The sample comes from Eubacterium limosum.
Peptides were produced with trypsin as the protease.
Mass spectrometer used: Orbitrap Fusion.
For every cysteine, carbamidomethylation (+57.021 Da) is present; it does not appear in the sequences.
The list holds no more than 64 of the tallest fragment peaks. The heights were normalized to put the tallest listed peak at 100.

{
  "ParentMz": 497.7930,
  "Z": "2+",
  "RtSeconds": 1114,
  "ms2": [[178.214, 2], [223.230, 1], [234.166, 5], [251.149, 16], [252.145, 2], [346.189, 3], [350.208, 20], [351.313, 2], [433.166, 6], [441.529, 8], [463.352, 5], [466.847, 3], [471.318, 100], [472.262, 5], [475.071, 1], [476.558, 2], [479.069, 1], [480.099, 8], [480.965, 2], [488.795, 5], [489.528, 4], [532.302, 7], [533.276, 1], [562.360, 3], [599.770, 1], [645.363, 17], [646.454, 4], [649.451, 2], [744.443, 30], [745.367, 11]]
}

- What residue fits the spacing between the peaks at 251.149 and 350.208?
  gap=99.059; residue=valine (V); residue mass=99.068

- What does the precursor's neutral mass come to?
  993.571 Da, the result of (m/z minus 1.00728) times 2.

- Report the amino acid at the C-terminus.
  Arginine, written R.

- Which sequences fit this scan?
  LHVIVSGNR (0.99)

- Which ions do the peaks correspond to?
  251.149 b2, 346.189 y3, 350.208 b3, 488.795 prec-H2O^2, 532.302 y5, 562.360 b5, 645.363 y6, 744.443 y7

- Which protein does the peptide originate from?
  Corrinoid activation enzyme RamQ (ramQ, P0DX10), residues 149 to 157 (not unique: other genes encoding it, 1).